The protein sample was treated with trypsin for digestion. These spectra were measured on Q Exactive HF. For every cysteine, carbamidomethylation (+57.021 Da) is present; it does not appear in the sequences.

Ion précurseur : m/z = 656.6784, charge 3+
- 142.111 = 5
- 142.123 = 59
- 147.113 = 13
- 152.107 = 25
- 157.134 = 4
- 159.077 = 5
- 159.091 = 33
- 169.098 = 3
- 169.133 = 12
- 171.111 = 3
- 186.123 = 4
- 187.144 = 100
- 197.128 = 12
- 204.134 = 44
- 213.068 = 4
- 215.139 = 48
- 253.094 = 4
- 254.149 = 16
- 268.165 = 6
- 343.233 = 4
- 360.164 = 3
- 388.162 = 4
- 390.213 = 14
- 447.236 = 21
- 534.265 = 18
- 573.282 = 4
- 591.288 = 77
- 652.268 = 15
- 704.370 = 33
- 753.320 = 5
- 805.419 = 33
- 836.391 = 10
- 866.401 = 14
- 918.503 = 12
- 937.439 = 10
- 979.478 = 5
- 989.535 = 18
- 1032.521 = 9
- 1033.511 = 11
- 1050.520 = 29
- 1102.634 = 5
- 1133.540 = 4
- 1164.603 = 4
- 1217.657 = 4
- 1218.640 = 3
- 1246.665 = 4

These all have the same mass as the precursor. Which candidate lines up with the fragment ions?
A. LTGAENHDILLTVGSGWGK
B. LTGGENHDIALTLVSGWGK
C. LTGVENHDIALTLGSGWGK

LTGVENHDIALTLGSGWGK, candidate C. Compare the matched b and y ions: 7 for A, 7 for B and 16 for C.

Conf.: very strong, 99%
Ion assignments:
* 147.113 = y1
* 159.077 = int. TG
* 159.091 = imm(W)
* 171.111 = int. LG
* 186.123 = y2-H2O
* 187.144 = a2
* 197.128 = b2-H2O
* 204.134 = y2
* 215.139 = b2
* 253.094 = int. HD
* 254.149 = b3-H2O
* 388.162 = int. GSGW
* 390.213 = y3
* 447.236 = y4
* 534.265 = y5
* 573.282 = y6-H2O
* 591.288 = y6
* 704.370 = y7
* 805.419 = y8
* 866.401 = b8
* 918.503 = y9
* 979.478 = b9
* 989.535 = y10
* 1032.521 = b10-H2O
* 1050.520 = b10
* 1102.634 = y11
* 1217.657 = y12